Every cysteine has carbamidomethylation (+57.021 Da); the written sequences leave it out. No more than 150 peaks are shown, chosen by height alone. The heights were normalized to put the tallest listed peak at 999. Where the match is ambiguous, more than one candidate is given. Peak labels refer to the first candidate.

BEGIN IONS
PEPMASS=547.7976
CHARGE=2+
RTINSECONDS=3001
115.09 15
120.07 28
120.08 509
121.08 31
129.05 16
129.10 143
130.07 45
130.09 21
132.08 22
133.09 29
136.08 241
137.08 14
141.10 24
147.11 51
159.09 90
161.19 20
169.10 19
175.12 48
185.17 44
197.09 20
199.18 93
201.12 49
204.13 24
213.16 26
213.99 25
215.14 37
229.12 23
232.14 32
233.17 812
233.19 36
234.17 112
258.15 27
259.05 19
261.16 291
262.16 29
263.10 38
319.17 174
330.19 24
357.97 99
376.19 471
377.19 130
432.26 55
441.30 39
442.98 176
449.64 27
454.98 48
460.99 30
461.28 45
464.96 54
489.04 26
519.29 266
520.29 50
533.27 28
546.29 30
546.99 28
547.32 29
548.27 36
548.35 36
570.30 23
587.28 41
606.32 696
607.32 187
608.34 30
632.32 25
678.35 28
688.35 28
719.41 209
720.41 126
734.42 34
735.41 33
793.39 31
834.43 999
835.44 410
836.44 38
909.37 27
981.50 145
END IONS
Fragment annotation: 120.08 is immonium F, 121.08 is immonium F isotope, 175.12 is y1, 201.12 is internal LS, 229.12 is internal DL, 232.14 is y2, 233.17 is a2, 234.17 is a2 isotope, 258.15 is internal LSG, 261.16 is b2, 262.16 is b2 isotope, 263.10 is internal FD, 319.17 is y3, 376.19 is b3, 377.19 is b3 isotope, 432.26 is y4, 519.29 is y5, 520.29 is y5 isotope, 606.32 is y6, 607.32 is y6 isotope, 719.41 is y7, 720.41 is y7 isotope, 834.43 is y8, 835.44 is y8 isotope, 836.44 is y8 2nd isotope, 981.50 is y9
Peptide call: LFDLSSLSGR
Match confidence: almost certain
Alternatives: n/a
Modified residues: none
Molecular formula: C48H79N13O16
Precursor error: +3.5 ppm
Bonds covered: 9 of 9
Protein's organism: Homo sapiens
Neutral mass: 1093.581 Da
Order taken from the database: none

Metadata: The sample under study is from Homo sapiens. For these spectra the fragmentation method was HCD.